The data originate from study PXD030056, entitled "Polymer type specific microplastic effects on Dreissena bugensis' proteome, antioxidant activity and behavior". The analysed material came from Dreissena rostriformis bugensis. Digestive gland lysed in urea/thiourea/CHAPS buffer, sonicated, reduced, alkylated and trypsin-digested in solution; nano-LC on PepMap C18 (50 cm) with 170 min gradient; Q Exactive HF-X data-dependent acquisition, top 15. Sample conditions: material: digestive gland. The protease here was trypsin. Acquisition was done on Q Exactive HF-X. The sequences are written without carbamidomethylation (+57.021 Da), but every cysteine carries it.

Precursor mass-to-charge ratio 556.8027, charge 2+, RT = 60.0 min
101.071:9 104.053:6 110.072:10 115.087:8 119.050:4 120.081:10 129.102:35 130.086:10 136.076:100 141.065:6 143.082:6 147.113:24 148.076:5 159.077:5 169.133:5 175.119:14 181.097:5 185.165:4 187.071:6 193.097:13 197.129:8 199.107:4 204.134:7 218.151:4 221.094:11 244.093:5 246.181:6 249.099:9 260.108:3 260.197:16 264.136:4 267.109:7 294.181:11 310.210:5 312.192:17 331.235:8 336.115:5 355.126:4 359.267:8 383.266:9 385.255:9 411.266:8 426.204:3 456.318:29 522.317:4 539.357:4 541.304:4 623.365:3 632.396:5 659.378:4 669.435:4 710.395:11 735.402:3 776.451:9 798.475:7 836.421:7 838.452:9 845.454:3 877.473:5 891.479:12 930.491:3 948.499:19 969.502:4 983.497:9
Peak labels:
Q immonium 101.071
y(1)-H2O 129.102
y(1)-NH3 130.086
y(1) 147.113
a(2) 159.077
b(2) 187.071
y(2) 260.197
y(3) 359.267
y(4) 456.318
y(6) 669.435
y(7) 798.475
Suggested sequence: ADQENVPVLK
Confidence in the match: 99%
Mods: none | Elemental formula: C48H81N13O17 | Calculated mass: 1111.5873 Da | Precursor mass error: +3.2 ppm | Explained intensity: 25% | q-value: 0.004 | Order taken from the database: A1-D2, N5-V6